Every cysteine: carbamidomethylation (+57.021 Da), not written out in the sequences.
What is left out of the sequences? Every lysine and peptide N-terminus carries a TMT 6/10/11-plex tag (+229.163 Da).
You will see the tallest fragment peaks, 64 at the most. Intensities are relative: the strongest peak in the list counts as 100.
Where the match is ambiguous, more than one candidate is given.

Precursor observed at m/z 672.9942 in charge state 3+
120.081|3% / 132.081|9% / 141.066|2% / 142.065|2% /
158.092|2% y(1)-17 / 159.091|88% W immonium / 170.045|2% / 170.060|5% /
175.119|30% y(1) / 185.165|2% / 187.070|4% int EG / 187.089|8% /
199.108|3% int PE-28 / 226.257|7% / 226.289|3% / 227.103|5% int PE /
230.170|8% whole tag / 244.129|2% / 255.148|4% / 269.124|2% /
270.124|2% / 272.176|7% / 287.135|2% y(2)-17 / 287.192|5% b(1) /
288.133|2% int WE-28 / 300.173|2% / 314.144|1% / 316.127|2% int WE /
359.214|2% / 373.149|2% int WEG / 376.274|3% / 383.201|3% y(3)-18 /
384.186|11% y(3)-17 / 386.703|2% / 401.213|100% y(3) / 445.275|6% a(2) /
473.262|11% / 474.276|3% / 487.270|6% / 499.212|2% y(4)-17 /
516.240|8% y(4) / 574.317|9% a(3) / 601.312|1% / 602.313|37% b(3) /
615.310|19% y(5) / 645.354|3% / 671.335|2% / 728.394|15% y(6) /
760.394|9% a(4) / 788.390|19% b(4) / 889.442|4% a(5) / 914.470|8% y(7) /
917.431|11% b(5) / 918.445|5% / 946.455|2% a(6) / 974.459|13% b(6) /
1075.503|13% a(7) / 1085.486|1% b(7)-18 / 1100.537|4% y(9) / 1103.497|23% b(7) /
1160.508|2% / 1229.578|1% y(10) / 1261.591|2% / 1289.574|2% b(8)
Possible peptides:
  GWEWEGEWIVDPER, confident
PTMs: only the fixed ones
Calculated monoisotopic mass: 2015.9580 Da
Share of listed intensity explained: 82%
Cleavages seen: 11 of 13
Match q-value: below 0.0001
From protein: Myoferlin (MYOF, Q9NZM1)
Position in protein: 904-917
Organism: Homo sapiens
Observed mass: 2015.961 Da
Order taken from the database: W2-E3, P12-E13

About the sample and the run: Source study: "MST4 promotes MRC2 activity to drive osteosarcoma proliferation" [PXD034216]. Sample: Homo sapiens. Sample conditions: strain: SaOS-2; material: osteosarcoma cells; tmt mix: MST4 overexpression and empty vector control, three replicates each. Protease: trypsin. Measured on Orbitrap Fusion (HCD).